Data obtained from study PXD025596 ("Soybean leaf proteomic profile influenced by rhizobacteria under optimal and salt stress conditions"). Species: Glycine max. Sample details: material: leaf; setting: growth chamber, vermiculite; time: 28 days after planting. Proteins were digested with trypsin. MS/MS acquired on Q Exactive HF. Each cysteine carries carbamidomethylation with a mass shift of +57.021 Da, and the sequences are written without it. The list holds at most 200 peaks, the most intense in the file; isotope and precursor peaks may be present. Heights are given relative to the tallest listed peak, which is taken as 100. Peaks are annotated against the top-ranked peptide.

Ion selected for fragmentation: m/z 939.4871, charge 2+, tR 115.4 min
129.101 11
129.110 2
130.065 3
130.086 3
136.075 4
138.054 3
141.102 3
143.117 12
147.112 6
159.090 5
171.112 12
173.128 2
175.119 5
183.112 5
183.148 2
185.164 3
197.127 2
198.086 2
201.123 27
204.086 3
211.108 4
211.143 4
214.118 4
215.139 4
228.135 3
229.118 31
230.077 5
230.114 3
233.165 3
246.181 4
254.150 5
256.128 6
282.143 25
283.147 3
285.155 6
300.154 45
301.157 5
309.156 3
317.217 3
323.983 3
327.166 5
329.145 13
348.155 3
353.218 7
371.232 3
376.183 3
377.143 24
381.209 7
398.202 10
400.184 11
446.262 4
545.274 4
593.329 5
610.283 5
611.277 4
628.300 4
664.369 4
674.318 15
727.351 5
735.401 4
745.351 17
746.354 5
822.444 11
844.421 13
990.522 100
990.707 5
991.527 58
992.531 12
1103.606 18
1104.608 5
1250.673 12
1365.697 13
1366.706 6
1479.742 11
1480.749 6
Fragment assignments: 147.112: y1 +K, 246.181: y2 +V, 317.217: y3 +A, 446.262: y4 +E, 593.329: y5 +F, 664.369: y6 +A, 735.401: y7 +A, 990.522: y10 +PAS, 1103.606: y11 +L, 1250.673: y12 +F, 1365.697: y13 +D, 1479.742: y14 +N, 229.118: b2 +EV, 300.154: b3 +A, 129.101: y1-H2O, 130.086: y1-NH3, 211.108: b2-H2O, 282.143: b3-H2O, 381.209: b4-H2O, 610.283: b6-H2O, 201.123: a2, 143.117: internal VA-CO, 171.112: internal VA, 183.148: internal LP-CO, 211.143: internal LP, 214.118: internal VN, 230.077: internal ND, 230.114: internal ASA, 256.128: internal PAS, 285.155: internal AVN, 327.166: internal PASA, 329.145: internal VND, 348.155: internal AFE, 376.183: internal DFL, 377.143: internal NDF, 398.202: internal PASAA, 400.184: internal AVND, 545.274: internal PASAAF, 283.147: b3-H2O isotope, 301.157: b3 isotope, 991.527: y10 isotope, 992.531: y10 2nd isotope, 1104.608: y11 isotope, 1366.706: y13 isotope, 1480.749: y14 isotope
Peptide candidates:
#1 EVAVNDFLPASAAFEAVK: 0.99
PTMs: none; Elemental formula: C86H132N20O27; Intensity explained: 79%; Backbone bonds with an ion: 14 of 17; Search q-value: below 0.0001; Protein match: inorganic diphosphatase (LOC100784203, A0A0R0EZU8); Species: Glycine max; Measured neutral mass: 1876.960 Da; Order not fixed by the main ion series: E1-V2, P9-S11